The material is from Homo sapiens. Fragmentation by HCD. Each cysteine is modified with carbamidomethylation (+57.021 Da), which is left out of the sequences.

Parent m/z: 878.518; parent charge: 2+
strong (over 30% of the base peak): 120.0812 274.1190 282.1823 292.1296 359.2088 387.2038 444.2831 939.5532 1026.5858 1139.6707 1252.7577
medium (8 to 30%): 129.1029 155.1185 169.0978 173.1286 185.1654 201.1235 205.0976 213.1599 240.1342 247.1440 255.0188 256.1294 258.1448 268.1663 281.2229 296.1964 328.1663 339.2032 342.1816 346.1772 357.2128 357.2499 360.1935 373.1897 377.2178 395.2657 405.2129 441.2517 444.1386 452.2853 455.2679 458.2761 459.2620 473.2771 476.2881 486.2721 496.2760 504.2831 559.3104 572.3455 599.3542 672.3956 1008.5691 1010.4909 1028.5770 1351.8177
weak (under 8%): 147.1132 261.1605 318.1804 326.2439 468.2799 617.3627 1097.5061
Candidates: {"FGSIVLLSPAVIDSPLK": "99%"}
Molecular formula: C83H138N18O23
Explained intensity: 68%
Backbone bonds with an ion: 12 of 16
From protein: Phospholipid transfer protein (PLTP, P55058)
Residues: 308-324
Peak labels:
- imm F, 120.0812
- y1-18, 129.1029
- y1, 147.1132
- internal PA, 169.0978
- internal SI-28, 173.1286
- internal IV-28, 185.1654
- internal SI, 201.1235
- b2, 205.0976
- internal IV, 213.1599
- internal GSI-18, 240.1342
- internal SPA, 256.1294
- internal GSI, 258.1448
- internal PAV, 268.1663
- b3-18, 274.1190
- b3, 292.1296
- internal IVL, 326.2439
- internal GSIV, 357.2128
- y3, 357.2499
- a4, 377.2178
- b4-18, 387.2038
- b4, 405.2129
- y4, 444.2831
- a5, 476.2881
- b5-18, 486.2721
- internal PAVID, 496.2760
- b5, 504.2831
- y5, 559.3104
- b6-18, 599.3542
- b6, 617.3627
- y6, 672.3956
- y9, 939.5532
- y10-18, 1008.5691
- y10, 1026.5858
- y11, 1139.6707
- y12, 1252.7577
- y13, 1351.8177